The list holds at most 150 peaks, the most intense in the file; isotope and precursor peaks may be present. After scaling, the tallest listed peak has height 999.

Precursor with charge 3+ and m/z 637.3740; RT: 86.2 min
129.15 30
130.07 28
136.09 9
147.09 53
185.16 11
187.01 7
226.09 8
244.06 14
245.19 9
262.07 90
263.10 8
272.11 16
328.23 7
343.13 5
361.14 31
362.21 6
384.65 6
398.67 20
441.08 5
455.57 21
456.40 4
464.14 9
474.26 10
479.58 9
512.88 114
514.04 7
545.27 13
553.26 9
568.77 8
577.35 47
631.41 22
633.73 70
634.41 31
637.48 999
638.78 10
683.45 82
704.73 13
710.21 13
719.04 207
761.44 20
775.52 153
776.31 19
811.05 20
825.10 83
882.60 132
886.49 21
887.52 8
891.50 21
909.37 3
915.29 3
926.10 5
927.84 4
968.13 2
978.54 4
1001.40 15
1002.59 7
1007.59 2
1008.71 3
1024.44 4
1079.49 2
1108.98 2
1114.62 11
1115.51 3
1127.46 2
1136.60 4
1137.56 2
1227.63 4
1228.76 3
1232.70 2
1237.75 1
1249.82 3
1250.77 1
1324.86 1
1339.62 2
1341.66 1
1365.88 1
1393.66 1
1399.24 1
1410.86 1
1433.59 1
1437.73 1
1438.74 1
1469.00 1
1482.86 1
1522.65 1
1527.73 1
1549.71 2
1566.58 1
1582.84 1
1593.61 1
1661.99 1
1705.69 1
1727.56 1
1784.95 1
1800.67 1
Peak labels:
| m/z | ion |
|---|---|
| 147.09 | y1 |
| 262.07 | y2 |
| 361.14 | y3 |
| 474.26 | y4 |
| 545.27 | y5 |
| 886.49 | y8 |
| 1001.40 | y9 |
| 1114.62 | y10 |
| 1227.63 | y11 |
| 398.67 | b6^2 |
| 455.57 | b7^2 |
| 1024.44 | b8 |
| 512.88 | b8^2 |
| 577.35 | b9^2 |
| 633.73 | b10^2 |
| 683.45 | b11^2 |
| 719.04 | b12^2 |
| 479.58 | b12^3 |
| 775.52 | b13^2 |
| 825.10 | b14^2 |
| 882.60 | b15^2 |
| 244.06 | y2-H2O |
| 343.13 | y3-H2O |
| 553.26 | b4-NH3 |
| 891.50 | b7-H2O |
| 631.41 | precursor-H2O^3 |
| 362.21 | y3 13C |
| 887.52 | y8 13C |
| 1002.59 | y9 13C |
| 1115.51 | y10 13C |
| 1228.76 | y11 13C |
Interpretation: RREQLLLDELVALVDK 99%
Formula: C84H148N24O26; Calculated mass: 1909.0997 Da; Precursor error: +0.3 ppm; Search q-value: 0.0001; Protein's organism: Mus musculus; Residues the ladder does not order: R1-L5

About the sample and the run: Sample from Mus musculus. Sample details: strain: Swiss; material: brain synaptic membrane fraction; time: postnatal day 15; extract: co-immunoprecipitation, on-bead tryptic digest. Enzyme: trypsin. Tandem mass spectra were obtained on Orbitrap Fusion by means of HCD fragmentation. Fragment m/z values are accurate only to about 0.5.